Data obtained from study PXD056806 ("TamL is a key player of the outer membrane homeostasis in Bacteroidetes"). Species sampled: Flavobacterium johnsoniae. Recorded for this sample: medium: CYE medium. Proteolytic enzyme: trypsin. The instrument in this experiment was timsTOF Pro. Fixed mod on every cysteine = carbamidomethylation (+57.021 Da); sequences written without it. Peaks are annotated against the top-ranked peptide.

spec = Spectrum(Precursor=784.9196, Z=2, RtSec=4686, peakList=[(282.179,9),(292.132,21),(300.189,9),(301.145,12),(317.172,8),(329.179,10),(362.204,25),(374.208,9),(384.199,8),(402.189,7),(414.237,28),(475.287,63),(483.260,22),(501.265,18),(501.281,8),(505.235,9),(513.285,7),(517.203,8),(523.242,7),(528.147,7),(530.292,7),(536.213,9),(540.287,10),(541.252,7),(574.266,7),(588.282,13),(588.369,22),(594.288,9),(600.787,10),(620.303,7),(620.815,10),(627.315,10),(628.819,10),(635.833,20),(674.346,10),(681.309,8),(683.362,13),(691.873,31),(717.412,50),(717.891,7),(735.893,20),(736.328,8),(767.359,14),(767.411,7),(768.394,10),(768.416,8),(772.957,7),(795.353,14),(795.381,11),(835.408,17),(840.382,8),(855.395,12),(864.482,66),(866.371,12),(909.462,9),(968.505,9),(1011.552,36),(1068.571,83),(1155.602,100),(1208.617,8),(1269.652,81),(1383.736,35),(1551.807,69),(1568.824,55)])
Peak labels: 282.179 (b3-H2O+), 300.189 (b3+), 329.179 (int. LNT), 362.204 (y3+), 414.237 (b4+), 475.287 (y4+), 483.260 (b5-H2O+), 501.265 (b5+), 540.287 (b6-H2O+), 588.369 (y5+), 683.362 (y12-NH3++), 691.873 (y12++), 717.412 (y6+), 835.408 (b8-NH3+), 864.482 (y7+), 1011.552 (y8+), 1068.571 (y9+), 1155.602 (y10+), 1269.652 (y11+), 1568.824 (parent+)
Putative peptide: VSINSGFFEILNTK (confidence 99%)
Molecular formula: C72H113N17O22
Calculated monoisotopic mass: 1567.8246 Da
Cleavages seen: 10 of 13
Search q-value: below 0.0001
Organism: Flavobacterium johnsoniae